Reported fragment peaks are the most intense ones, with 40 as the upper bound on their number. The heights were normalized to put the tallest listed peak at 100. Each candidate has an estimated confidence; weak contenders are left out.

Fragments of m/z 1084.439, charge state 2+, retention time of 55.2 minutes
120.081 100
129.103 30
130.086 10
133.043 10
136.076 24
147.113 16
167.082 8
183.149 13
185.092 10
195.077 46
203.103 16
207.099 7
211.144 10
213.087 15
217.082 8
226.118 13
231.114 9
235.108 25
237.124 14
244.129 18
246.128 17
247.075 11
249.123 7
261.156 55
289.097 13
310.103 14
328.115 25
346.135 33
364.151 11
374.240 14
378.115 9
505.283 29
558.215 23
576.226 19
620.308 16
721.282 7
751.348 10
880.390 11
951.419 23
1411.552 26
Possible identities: {"ETDFTYGDC(cam)QAEMDMINK": "99%"}
PTMs: carbamidomethylation on C9 | Calculated mass: 2166.8544 Da | Matched intensity: 66% | Bonds covered: 8 of 17 | Protein match: Anaerobic ribonucleoside-triphosphate reductase (HMPREF9195_01533, A0AA87NR67) | Neutral mass: 2166.863 Da | Order not fixed by the main ion series: E1-Q10
Peak assignments: 120.081 [F immonium]; 261.156 [y2]; 129.103 [y1-H2O]; 505.283 [y4]; 328.115 [b3-H2O]; 136.076 [Y immonium]; 951.419 [y8]; 576.226 [b5-H2O]; 244.129 [y2-NH3]; 147.113 [y1]; 203.103 [a2]; 620.308 [y5]; 213.087 [b2-H2O]; 374.240 [y3]; 289.097 [int C(cam)Q]; 247.075 [int MD]; 880.390 [y7]; 364.151 [int TDF]; 133.043 [C(cam) immonium]; 751.348 [y6]; 130.086 [y1-NH3]; 378.115 [int MDM]; 231.114 [int FT-H2O]; 217.082 [int TD]; 249.123 [int FT]

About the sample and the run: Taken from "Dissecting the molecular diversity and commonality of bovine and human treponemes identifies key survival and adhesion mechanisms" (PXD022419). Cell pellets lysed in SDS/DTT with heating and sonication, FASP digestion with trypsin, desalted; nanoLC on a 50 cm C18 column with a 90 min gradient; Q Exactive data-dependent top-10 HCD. Sample conditions: material: cell pellet. The proteins had been digested by trypsin. Mass spectrometer used: Q Exactive.